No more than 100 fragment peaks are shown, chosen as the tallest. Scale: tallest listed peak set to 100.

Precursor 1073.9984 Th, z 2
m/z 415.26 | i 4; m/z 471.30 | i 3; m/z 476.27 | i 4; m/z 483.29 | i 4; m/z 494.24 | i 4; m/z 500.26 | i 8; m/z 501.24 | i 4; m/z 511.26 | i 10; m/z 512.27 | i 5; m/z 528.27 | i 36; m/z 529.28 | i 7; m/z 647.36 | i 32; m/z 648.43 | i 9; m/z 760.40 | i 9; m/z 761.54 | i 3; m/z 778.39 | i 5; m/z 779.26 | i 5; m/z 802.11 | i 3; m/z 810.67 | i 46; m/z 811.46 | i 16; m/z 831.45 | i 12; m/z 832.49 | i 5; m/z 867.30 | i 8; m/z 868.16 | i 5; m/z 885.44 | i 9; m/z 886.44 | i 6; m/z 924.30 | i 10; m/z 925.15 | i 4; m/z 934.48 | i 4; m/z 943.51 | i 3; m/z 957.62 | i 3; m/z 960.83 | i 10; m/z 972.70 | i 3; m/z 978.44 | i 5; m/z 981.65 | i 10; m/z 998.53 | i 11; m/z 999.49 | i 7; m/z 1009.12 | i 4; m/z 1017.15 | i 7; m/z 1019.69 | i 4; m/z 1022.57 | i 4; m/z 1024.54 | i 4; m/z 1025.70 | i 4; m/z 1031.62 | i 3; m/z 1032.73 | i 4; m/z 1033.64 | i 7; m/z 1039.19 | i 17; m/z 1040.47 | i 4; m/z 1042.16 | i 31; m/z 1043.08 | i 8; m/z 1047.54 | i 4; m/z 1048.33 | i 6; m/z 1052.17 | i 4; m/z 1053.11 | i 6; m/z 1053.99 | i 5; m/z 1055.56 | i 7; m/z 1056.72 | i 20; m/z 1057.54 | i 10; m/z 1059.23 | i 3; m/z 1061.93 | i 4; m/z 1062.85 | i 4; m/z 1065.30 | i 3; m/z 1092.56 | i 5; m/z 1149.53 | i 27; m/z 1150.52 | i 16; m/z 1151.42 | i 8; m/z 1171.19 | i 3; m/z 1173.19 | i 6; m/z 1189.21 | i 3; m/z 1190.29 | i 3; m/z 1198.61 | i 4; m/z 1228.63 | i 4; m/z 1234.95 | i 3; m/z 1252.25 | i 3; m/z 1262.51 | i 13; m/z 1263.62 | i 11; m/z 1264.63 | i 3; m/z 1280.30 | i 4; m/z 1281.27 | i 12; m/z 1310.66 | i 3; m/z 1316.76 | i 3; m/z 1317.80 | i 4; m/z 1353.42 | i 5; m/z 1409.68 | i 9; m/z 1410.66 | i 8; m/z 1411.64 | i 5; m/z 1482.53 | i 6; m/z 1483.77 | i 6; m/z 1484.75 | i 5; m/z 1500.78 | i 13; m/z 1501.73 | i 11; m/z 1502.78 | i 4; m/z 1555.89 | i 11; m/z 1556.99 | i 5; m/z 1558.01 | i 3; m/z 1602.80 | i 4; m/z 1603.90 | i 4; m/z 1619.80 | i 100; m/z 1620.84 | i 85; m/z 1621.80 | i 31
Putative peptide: NADNIPLM[+15.9949]IGNM[+15.9949]AIGNWDR
Confidence in the match: fairly confident
Other contenders: -
Molecular formula: C90H143N27O30S2
Theoretical neutral mass: 2145.9936 Da
Mass error: -5.3 ppm
Residues whose order the peaks leave open: N1-A2, P6-L7, G15-N16, W17-R19
Assignments: 415.26 b4+, 476.27 y3+, 500.26 a5+, 511.26 b5-NH3+, 528.27 b5+, 529.28 b5+ isotope, 647.36 y5+, 648.43 y5+ isotope, 760.40 y6+, 761.54 y6+ isotope, 810.67 y14++, 831.45 y7+, 832.49 y7+ isotope, 885.44 b8+, 886.44 b8+ isotope, 924.30 y16++, 978.44 y8+, 981.65 y17++, 998.53 b9+, 999.49 b9+ isotope, 1055.56 b10+, 1092.56 y9+, 1149.53 y10+, 1150.52 y10+ isotope, 1262.51 y11+, 1263.62 y11+ isotope, 1316.76 b12+, 1409.68 y12+, 1410.66 y12+ isotope, 1483.77 b14-NH3+, 1484.75 b14-NH3+ isotope, 1500.78 b14+, 1501.73 b14+ isotope, 1602.80 y14-NH3+, 1603.90 y14-NH3+ isotope, 1619.80 y14+, 1620.84 y14+ isotope

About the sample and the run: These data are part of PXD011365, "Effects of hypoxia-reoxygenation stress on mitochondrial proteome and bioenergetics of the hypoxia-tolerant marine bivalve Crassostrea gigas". In terms of species, the sample is from Magallana gigas. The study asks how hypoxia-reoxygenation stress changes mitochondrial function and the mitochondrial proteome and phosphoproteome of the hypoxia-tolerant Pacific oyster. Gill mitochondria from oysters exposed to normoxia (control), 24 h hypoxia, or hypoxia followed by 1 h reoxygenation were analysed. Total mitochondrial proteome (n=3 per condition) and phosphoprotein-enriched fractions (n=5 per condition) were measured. Experimental condition: material: gill mitochondria; extract: phosphoprotein-enriched mitochondrial proteins. The peptides come from proteins digested with trypsin. MS2 resolution: low (0.5 m/z tolerance).